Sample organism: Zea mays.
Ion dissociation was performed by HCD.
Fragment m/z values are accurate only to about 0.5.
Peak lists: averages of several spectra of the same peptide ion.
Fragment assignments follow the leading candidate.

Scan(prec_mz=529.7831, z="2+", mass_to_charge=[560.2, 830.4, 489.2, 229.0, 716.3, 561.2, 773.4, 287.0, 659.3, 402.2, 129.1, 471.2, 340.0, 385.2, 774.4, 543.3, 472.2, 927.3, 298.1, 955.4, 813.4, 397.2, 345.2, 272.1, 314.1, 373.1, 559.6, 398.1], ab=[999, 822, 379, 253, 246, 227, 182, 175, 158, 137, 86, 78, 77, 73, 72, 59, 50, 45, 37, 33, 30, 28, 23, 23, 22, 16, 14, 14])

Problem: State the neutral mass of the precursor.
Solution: 1057.552 Da, where the mass equals 2 times (m/z − 1.00728).

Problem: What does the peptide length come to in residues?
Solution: 12 residues long.

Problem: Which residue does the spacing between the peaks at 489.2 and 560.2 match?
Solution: The gap comes to 71.0. The residue that fits is alanine (A), residue mass 71.0.

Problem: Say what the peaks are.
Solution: 229.0 is b2, 345.2 is y3, 385.2 is y4-NH3, 402.2 is y4, 489.2 is y5, 543.3 is y6-NH3, 560.2 is y6, 561.2 is y6 isotope, 659.3 is y7, 716.3 is y8, 773.4 is y9, 774.4 is y9 isotope, 813.4 is y10-NH3, 830.4 is y10, 927.3 is y11-H2O

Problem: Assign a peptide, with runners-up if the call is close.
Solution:
#1 LDGGGVASGGLR | high

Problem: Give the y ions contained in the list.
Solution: y3, y4, y5, y6, y7, y8, y9 and y10.